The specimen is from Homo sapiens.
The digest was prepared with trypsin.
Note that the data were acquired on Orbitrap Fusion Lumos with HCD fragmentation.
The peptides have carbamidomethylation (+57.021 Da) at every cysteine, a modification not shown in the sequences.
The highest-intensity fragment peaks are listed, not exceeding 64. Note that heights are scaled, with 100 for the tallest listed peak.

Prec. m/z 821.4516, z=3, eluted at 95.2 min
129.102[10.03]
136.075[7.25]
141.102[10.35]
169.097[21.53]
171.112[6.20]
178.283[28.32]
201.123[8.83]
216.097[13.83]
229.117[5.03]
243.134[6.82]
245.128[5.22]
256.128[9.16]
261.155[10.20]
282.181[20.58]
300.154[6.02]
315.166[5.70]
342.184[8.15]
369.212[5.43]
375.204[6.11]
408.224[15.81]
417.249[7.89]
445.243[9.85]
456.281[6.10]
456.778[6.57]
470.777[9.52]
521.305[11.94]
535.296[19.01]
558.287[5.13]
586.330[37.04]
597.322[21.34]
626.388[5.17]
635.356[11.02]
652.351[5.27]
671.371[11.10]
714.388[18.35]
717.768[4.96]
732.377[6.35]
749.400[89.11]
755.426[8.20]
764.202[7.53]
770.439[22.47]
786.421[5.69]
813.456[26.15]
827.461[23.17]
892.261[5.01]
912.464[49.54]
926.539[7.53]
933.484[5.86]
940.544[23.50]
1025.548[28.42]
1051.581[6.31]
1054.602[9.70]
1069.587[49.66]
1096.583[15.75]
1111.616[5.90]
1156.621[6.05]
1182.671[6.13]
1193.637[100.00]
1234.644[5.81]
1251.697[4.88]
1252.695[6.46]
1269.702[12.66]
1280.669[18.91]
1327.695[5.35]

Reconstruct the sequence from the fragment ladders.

With m/z 821.4516 and charge 3+, the precursor has a neutral mass of 2461.333 Da.

y ladder as read from the C-terminus, with water plus a proton (19.018) as the base:
y2 261.155: +242.137 = perhaps E + L/I, or K + N (order unknown)
y3 408.224: +147.069 = F
y4 521.305: +113.081 = L/I
y5 652.351: +131.046 = M
y6 749.400: +97.049 = P
y7 912.464: +163.064 = Y
y8 1025.548: +113.084 = L/I
y9 1096.583: +71.035 = A
y10 1193.637: +97.054 = P
y11 1280.669: +87.032 = S
From the last y ion to the intact peptide (MH+): 1181.67 = a gap (residues unknown)

Starting from a proton (1.007), the b series reads from the N-terminus:
b2 216.097: +215.090 = perhaps N + T, or Q + S (order unknown)
b3 315.166: +99.069 = V
b5 558.287: +243.121 = perhaps D + K, or R + S (order unknown)
b6 671.371: +113.084 = L/I
b7 770.439: +99.068 = V
b8 827.461: +57.022 = G
b9 940.544: +113.083 = L/I
b10 1069.587: +129.043 = E
b11 1182.671: +113.084 = L/I
b12 1269.702: +87.031 = S

These singly charged ions give only part of the sequence: (215.090 Da)V(243.121 Da)LVGLELSPALYPMLF(242.137 Da). L stands for leucine or isoleucine, which have the same mass.

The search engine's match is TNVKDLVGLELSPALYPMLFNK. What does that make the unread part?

Gap 215.090 -> TN (215.091)
Gap 243.121 -> KD (243.122)
Gap 242.137 -> NK (242.138)
Calculated mass 2461.329 Da; observed 2461.333 Da.

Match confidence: 99%
Annotated peaks:
y10 1193.637
y6 749.400
b10 1069.587
y7 912.464
y8 1025.548
b9 940.544
b8 827.461
b7 770.439
int PA 169.097
y10^2 597.322
int PAL 282.181
b10^2 535.296
y11 1280.669
y3 408.224
y9 1096.583
b2 216.097
b12 1269.702
y4 521.305
b6 671.371
b12^2 635.356
int PA-CO 141.102
y2 261.155
y1-H2O 129.102
int PALY 445.243
b9^2 470.777
int SPA 256.128
int LS 201.123
int PML 342.184
Imm-Y 136.075
int LE 243.134
b12-H2O isotope 1252.695
y6-NH3 732.377
b10-H2O 1051.581
int GL 171.112
b11 1182.671
y6^2 375.204
int VKDL 456.281
int GLE 300.154
b3 315.166
int LSPA 369.212
y5 652.351
b5 558.287
int DL 229.117
b12-H2O 1251.697